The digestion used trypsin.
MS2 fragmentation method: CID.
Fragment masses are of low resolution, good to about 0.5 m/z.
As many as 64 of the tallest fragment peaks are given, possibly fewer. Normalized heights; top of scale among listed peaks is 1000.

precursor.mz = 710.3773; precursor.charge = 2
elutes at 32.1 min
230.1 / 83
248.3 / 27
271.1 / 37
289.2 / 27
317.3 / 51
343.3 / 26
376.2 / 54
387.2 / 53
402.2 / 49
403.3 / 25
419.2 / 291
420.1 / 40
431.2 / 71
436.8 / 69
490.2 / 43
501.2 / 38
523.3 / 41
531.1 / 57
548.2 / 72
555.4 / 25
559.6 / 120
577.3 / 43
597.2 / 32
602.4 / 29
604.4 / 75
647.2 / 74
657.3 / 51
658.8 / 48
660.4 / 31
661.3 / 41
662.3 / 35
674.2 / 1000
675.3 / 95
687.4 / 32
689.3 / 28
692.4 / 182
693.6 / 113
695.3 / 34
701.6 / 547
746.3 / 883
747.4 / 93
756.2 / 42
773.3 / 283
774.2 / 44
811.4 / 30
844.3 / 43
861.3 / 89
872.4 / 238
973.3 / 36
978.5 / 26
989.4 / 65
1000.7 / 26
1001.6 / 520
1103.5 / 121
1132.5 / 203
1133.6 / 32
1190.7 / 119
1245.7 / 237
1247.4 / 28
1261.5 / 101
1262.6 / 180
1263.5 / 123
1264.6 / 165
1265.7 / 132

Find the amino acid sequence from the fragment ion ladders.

The precursor ion (m/z 710.3773, charge 2+) has a neutral mass of 1418.740 Da.

y fragments, read from the C-terminus, starting with one water and one proton (19.018):
y 419.2: +400.2 = unidentified residues
y 548.2: +129.0 = E
y 647.2: +99.0 = V
y 746.3: +99.1 = V
y 861.3: +115.0 = D
y 989.4: +128.1 = Q
y 1103.5: +114.1 = N
From the last y ion up to MH+: 316.2 = S with the terminal +229.16

b ions in order from the N-terminus, measured from a proton (1.007):
b1 317.3: +316.3 = S with the terminal +229.16
b2 431.2: +113.9 = N
b3 559.6: +128.4 = Q
b4 674.2: +114.6 = D
b5 773.3: +99.1 = V
b6 872.4: +99.1 = V
b7 1001.6: +129.2 = E
b8 1132.5: +130.9 = M
b9 1245.7: +113.2 = L/I
From the last b ion to the whole peptide (MH+, less water): 156.0 = R

matched_peptide = (tmt)-SNQDVVEMIR; calculated_mass = 1418.739 Da. Caveat: nothing in these steps tells L from I.

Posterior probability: 99%
Peaks accounted for:
674.2 b4
746.3 y6
701.6 precursor-H2O²⁺
1001.6 b7
419.2 y3
773.3 b5
872.4 b6
1245.7 b9
1132.5 b8
1103.5 y9
559.6 b3
675.3 b4+i
747.4 y6+i
861.3 y7
647.2 y5
548.2 y4
431.2 b2
989.4 y8
317.3 b1
657.3 b4-NH3
402.2 y3-NH3
774.2 b5+i
756.2 b5-NH3
420.1 y3+i
271.1 y2-NH3
1133.6 b8+i
289.2 a1